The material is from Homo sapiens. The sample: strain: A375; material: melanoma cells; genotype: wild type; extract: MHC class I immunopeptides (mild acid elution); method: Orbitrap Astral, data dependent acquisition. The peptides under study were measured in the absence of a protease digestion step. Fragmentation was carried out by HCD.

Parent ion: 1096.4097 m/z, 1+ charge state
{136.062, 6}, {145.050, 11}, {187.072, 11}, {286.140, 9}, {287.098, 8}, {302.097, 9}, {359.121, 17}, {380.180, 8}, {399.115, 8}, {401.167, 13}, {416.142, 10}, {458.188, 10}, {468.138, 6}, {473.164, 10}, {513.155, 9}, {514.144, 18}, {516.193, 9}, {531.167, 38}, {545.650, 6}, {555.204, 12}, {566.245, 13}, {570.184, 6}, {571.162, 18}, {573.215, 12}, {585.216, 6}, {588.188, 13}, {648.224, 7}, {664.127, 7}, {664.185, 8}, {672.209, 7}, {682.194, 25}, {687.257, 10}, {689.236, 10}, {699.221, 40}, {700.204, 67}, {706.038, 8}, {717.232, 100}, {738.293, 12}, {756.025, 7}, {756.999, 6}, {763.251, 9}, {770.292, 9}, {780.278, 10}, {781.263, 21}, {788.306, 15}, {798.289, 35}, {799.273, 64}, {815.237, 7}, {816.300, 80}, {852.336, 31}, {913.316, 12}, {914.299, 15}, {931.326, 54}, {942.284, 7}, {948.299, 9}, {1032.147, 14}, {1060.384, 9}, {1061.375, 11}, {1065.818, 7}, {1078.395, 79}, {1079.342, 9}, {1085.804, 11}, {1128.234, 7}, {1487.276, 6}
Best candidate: DENGDGEVDF
Posterior probability: 0.99
Error: +2.9 ppm; Explained intensity: 71%; Backbone bonds with an ion: 8 of 9; Protein's organism: Homo sapiens; Precursor neutral mass: 1095.402 Da
Ions assigned: 187.07 internal-GE, 286.14 internal-GEV, 287.10 internal-NGD, 302.10 internal-DGE, 359.12 b3, 380.18 y3, 401.17 internal-DGEV, 416.14 b4, 513.16 b5-18, 514.14 b5-17, 531.17 b5, 566.25 y5, 570.18 b6-18, 571.16 b6-17, 588.19 b6, 689.24 a7, 699.22 b7-18, 700.20 b7-17, 717.23 b7, 738.29 y7, 788.31 a8, 798.29 b8-18, 799.27 b8-17, 816.30 b8, 852.34 y8, 913.32 b9-18, 914.30 b9-17, 931.33 b9, 1078.40 p-18